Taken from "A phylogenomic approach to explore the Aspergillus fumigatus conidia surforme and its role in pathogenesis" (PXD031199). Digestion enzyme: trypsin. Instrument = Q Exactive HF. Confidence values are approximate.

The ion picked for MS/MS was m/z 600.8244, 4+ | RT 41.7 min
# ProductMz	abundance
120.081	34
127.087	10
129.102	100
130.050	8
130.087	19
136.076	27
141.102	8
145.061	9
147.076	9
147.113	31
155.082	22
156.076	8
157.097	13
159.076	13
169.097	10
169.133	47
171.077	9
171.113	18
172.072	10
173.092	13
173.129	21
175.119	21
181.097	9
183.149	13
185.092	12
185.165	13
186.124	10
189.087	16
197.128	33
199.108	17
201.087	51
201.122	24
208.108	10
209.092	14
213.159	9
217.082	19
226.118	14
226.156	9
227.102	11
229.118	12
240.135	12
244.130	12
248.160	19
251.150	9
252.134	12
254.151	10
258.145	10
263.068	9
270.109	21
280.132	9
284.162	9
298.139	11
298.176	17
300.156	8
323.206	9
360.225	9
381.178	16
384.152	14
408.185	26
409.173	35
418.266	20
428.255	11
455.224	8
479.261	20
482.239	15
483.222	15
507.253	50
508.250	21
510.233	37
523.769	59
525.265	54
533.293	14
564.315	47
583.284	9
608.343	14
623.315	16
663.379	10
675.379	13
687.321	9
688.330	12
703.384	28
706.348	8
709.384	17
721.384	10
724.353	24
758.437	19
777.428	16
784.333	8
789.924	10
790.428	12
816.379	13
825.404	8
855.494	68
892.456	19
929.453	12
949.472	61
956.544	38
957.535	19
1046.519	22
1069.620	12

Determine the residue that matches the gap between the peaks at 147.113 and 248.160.
The spacing of 101.047 matches threonine (T), whose residue mass is 101.048.

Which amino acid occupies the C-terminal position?
That is lysine (K).

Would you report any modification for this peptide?
No modification to report.

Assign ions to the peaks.
y1 147.113
y2 248.160
y4 418.266
y5 533.293
y7 758.437
y8 855.494
y8++ 428.255
y9 956.544
y10 1069.620
y15++ 789.924
b2 226.118
b5 525.265
b7 721.384
y1-H2O 129.102
y1-NH3 130.087
y4-NH3++ 201.122
y5-H2O++ 258.145
b2-H2O 208.108
b2-NH3 209.092
b3-NH3 280.132
b4-H2O 408.185
b4-NH3 409.173
b5-H2O 507.253
b7-H2O 703.384
internal PAE 298.139
internal PVT 298.176
internal AEV 300.156
internal PPK 323.206
internal PSTSH 510.233
internal PPKDGL 608.343
internal PSTSHI 623.315
y15++ isotope 790.428

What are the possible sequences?
QPAEVPVTPSTSHITPPKDGLTK, almost certain, 99%